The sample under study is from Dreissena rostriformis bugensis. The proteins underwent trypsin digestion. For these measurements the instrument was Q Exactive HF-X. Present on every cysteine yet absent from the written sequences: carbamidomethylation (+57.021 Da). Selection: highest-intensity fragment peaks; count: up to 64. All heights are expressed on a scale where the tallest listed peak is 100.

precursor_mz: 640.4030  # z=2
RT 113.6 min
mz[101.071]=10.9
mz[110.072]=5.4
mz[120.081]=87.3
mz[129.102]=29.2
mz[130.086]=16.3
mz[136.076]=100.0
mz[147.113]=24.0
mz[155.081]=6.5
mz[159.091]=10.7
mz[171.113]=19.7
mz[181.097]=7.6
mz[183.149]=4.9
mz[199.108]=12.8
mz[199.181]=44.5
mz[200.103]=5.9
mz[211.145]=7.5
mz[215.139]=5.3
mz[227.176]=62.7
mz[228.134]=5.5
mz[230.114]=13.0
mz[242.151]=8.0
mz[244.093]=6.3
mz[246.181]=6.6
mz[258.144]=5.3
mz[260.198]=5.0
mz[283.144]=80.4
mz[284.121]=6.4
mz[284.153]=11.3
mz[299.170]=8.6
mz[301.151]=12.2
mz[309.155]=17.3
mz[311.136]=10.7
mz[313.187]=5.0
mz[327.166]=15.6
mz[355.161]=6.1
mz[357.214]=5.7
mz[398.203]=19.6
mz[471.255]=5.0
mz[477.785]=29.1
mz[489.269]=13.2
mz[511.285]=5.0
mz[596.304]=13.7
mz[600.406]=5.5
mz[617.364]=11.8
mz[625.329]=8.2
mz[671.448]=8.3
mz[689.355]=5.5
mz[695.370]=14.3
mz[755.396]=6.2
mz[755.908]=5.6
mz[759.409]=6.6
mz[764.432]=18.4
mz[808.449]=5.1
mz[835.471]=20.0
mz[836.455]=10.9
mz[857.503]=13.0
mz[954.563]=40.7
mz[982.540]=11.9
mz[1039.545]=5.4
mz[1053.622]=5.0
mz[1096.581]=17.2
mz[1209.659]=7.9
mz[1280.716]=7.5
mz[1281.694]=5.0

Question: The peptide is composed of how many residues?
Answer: A total of 13 residues.

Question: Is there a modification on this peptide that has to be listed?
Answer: No.

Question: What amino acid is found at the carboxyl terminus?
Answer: The residue is lysine (K).

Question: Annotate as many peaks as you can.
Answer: 129.102: y1-H2O | 130.086: y1-NH3 | 147.113: y1 | 199.181: a2 | 227.176: b2 | 242.151: AGL internal | 260.198: y2 | 313.187: AGLA internal | 355.161: PGEA internal | 477.785: y10^2 | 600.406: y6 | 671.448: y7 | 857.503: y9 | 954.563: y10 | 1053.622: y11

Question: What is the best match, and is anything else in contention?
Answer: LIVPGEAGLAVLK [99%]

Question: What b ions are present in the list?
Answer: b2.

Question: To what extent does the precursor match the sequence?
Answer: The calculated value is m/z 640.4028, and the resulting error is +0.3 ppm.